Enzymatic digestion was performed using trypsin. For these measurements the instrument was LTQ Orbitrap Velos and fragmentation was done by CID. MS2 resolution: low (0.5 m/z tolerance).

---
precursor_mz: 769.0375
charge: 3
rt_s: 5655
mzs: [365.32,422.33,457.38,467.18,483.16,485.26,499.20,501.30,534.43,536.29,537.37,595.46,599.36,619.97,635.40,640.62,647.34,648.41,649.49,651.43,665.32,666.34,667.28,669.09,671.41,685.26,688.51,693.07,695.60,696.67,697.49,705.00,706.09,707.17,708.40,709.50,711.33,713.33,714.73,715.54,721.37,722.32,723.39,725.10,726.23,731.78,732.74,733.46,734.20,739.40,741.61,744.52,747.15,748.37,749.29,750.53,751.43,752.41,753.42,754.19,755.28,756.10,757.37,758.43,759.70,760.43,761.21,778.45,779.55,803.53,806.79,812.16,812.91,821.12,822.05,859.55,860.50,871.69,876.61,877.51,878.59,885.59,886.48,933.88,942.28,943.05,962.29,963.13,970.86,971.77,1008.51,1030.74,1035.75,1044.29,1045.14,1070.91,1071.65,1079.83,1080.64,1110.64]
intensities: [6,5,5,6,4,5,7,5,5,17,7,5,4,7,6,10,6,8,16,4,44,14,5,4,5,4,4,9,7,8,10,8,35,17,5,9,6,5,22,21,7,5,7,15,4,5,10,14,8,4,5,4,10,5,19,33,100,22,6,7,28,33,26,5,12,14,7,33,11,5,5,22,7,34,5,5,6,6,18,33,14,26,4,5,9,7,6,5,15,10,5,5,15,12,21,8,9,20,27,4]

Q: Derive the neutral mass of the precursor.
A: 2304.091 Da = 3 × (m/z − 1.00728).

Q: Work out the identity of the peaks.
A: 365.32 (y3+ +FAK) | 422.33 (y4+ +G) | 536.29 (y5+ +N) | 665.32 (y6+ +E) | 778.45 (y7+ +L) | 877.51 (y8+ +V) | 1008.51 (y9+ +M) | 750.53 (y21+++) | 483.16 (b5+) | 649.49 (b13++) | 714.73 (b14++ +M) | 821.12 (b16++ +VL) | 885.59 (b17++ +E) | 970.86 (b19++ +NG) | 760.43 (y7-H2O+) | 876.61 (b17-H2O++) | 1035.75 (b20-H2O++) | 706.09 (b14-H2O++ or y20-H2O+++) | 812.16 (y15++ or b16-H2O++) | 537.37 (y5+ isotope) | 779.55 (y7+ isotope) | 878.59 (y8+ isotope)

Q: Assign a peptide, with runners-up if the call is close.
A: GNSHSSIVDGLETMVLENGFAK, fairly confident